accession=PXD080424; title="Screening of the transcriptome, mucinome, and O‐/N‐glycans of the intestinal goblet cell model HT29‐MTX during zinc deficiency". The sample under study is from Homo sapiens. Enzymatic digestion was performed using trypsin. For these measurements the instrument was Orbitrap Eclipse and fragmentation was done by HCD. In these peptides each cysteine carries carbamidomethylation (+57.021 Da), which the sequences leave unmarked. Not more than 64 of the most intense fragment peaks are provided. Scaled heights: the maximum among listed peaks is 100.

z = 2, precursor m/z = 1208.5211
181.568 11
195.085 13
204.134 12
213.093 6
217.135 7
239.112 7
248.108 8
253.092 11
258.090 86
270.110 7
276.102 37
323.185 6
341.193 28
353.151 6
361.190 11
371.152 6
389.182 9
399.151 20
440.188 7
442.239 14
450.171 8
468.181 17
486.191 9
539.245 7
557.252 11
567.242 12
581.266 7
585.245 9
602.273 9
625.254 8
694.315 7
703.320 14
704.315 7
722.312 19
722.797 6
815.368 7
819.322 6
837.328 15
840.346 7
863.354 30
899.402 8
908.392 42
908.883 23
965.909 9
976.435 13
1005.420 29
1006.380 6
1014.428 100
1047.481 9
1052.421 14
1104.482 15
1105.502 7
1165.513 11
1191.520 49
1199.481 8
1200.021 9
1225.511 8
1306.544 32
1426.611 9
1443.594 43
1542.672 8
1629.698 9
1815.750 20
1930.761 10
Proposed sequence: GSMIPN[+0.9840]GESVHDSGAICTCTHGK (0.98)
Theoretical neutral mass: 2415.0253 Da
Error: +1.0 ppm
Matched intensity: 75%
Backbone bonds with an ion: 18 of 22
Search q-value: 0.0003
From protein: Mucin-5AC (MUC5AC, P98088)
Location: 767-789
Species: Homo sapiens
Fragment annotation:
y19++: 1014.43
b3-H2O: 258.09
y11: 1191.52
y13: 1443.59
y17++: 908.39
b3: 276.10
y12: 1306.54
y7: 863.35
y19-H2O++: 1005.42
y3: 341.19
int. PN[+0.9840]GE: 399.15
y17: 1815.75
y13++: 722.31
y10: 1104.48
y6: 703.32
y4: 442.24
y8: 976.44
int. HG: 195.09
y2: 204.13
int. HD: 253.09
a4: 361.19
y13-NH3: 1426.61
y18++: 965.91
y5: 602.27
b4: 389.18
precursor-NH3++: 1200.02
y5-NH3: 585.25
y15: 1629.70
y9: 1047.48
a3: 248.11
y14: 1542.67
y17-H2O++: 899.40
b12: 1225.51
int. TH: 239.11
y15++: 815.37
int. PN[+0.9840]G: 270.11
y3-H2O: 323.19